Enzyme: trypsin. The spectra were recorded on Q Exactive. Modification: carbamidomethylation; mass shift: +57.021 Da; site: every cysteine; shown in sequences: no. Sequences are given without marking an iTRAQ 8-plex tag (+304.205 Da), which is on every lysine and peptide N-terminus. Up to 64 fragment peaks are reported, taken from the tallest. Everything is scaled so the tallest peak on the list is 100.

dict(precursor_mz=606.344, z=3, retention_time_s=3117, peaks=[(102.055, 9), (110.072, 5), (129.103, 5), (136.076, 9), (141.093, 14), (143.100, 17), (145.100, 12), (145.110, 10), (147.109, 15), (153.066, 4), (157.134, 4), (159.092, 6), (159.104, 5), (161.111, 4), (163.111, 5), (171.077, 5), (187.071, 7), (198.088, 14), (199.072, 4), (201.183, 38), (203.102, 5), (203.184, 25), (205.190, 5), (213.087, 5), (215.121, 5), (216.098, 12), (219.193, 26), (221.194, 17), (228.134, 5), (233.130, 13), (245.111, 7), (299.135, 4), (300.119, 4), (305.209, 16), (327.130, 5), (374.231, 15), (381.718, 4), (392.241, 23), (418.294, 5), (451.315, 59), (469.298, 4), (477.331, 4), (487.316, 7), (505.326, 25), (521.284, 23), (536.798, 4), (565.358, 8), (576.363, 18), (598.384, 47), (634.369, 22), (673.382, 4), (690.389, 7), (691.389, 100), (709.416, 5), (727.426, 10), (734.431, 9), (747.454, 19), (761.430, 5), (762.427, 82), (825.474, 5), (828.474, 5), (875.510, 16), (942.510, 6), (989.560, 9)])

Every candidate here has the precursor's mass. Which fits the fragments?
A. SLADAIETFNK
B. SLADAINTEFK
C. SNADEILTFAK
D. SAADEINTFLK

B - SLADAINTEFK.

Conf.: 0.99
Labelled peaks:
691.389	b4
762.427	b5
451.315	y1
598.384	y2
505.326	b2
392.241	b1
576.363	b3
875.510	b6
305.209	cleaved tag
198.088	internal-NT-H2O
216.098	internal-NT
727.426	y3
734.431	a5
102.055	immonium E
989.560	b7
487.316	b2-H2O
187.071	internal-AD
942.510	y5
228.134	internal-IN
828.474	y4
709.416	y3-H2O
477.331	a2
673.382	b4-H2O